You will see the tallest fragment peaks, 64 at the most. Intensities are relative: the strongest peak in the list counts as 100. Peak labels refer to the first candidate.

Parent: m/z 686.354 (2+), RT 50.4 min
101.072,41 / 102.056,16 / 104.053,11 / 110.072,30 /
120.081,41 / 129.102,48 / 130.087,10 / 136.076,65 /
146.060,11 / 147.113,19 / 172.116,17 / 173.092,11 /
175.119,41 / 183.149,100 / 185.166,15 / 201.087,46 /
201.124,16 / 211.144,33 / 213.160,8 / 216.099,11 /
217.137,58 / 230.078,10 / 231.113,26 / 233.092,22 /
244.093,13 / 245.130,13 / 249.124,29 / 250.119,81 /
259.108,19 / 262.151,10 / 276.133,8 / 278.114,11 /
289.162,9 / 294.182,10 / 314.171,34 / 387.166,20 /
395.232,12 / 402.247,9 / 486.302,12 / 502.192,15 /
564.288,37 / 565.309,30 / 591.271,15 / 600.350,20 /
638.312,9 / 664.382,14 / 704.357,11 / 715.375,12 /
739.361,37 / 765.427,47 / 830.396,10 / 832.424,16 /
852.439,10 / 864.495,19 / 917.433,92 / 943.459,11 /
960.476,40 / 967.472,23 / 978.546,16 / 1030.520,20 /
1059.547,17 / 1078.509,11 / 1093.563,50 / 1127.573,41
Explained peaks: 175.119 is y1 | 486.302 is y4 | 600.350 is y5 | 715.375 is y6 | 830.396 is y7 | 917.433 is y8 | 1030.520 is y9 | 1127.573 is y10 | 564.288 is y10^2 | 245.130 is b2 | 217.137 is a2 | 104.053 is imm M
Proposed peptides:
1. MIPISDDNPTLR (high, 99%)
Modifications: none
Chemical formula: C58H98N16O20S
Calculated monoisotopic mass: 1370.6864 Da
Share of listed intensity explained: 23%
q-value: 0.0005
Source protein: Peptidase, S54 (Rhomboid) family (MXAN_0661, Q1DEJ4)
Protein's organism: Myxococcus xanthus
Neutral mass: 1370.693 Da

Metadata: Sample from Myxococcus xanthus DK 1622. The sample: strain: DK1622 derivative. The proteins had been digested by trypsin. Run on Q Exactive.